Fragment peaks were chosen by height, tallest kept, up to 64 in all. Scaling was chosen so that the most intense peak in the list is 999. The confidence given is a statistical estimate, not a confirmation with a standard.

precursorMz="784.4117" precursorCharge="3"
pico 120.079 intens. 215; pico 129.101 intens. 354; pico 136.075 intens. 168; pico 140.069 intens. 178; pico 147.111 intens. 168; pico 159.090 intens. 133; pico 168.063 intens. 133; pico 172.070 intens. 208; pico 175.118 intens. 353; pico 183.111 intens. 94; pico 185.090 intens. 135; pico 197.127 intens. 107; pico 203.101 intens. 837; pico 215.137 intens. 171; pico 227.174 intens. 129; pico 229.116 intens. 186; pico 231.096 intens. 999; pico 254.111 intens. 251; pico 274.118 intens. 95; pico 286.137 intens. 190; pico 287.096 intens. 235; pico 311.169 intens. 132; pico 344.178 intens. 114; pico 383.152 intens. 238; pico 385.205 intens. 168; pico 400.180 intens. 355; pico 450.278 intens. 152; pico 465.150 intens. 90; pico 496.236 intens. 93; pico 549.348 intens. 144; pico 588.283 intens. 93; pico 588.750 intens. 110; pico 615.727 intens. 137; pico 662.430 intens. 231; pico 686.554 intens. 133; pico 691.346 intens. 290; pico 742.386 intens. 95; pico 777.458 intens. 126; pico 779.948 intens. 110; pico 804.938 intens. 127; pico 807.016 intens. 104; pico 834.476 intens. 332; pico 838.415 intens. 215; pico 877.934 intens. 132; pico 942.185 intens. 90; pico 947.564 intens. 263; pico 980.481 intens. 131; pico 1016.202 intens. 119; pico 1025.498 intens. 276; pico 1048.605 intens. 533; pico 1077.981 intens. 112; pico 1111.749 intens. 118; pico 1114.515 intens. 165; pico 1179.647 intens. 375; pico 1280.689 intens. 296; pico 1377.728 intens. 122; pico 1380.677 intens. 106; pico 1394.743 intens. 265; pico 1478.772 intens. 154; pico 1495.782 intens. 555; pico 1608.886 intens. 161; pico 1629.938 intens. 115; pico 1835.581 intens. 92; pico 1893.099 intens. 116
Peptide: TELNGDIITNTMTLGDIVFKR
Confidence in the match: 99%
Alternatives: none
Elemental formula: C102H171N27O34S; From protein: Fatty acid-binding protein, liver (FABP1, P07148); Protein's organism: Homo sapiens; Neutral mass: 2350.213 Da; Order taken from the database: T1-E2, N4-I7, F19-K20
Ion assignments:
120.079  immonium F
172.070  int. NG
175.118  y_1
197.127  int. IT-H2O
203.101  a_2
215.137  int. IT
227.174  int. II
229.116  int. DI
231.096  b_2
286.137  int. GDI
287.096  int. NGD
344.178  b_3
385.205  int. GDIV
400.180  int. LNGD
450.278  y_3
549.348  y_4
662.430  y_5
777.458  y_6
804.938  y_14^2
834.476  y_7
838.415  b_8-H2O
947.564  y_8
1048.605  y_9
1179.647  y_10
1280.689  y_11
1394.743  y_12
1478.772  y_13-NH3
1495.782  y_13

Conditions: Taxonomy: Homo sapiens. Recorded for this sample: clinical group: histologically normal; time: fetal; material: liver; extract: basic reversed-phase peptide fractionation; method: basic reversed-phase fractionation, LTQ Orbitrap Elite; fraction: 03. The fragments were produced by HCD.